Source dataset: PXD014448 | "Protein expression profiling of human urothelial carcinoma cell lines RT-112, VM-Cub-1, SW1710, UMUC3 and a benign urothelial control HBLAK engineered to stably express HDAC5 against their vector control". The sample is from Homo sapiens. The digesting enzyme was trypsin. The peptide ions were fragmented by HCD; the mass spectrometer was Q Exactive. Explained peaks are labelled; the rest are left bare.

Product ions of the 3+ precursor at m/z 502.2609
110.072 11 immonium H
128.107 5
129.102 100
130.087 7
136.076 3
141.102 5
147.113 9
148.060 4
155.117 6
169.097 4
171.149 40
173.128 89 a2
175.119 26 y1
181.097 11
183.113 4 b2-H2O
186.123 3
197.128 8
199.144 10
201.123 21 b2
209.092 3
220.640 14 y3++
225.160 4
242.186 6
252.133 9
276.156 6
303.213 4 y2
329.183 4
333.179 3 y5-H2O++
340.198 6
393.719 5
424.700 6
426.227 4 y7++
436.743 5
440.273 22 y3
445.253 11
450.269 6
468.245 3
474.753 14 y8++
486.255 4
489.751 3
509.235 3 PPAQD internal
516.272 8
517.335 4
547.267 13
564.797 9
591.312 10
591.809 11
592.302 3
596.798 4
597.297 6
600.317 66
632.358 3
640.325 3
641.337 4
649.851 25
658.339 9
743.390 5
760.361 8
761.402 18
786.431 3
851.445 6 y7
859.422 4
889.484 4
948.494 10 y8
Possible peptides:
#1 TVAPM[Carbamidomethyl]PPAQDHKR: 65%
Observed mass: 1503.761 Da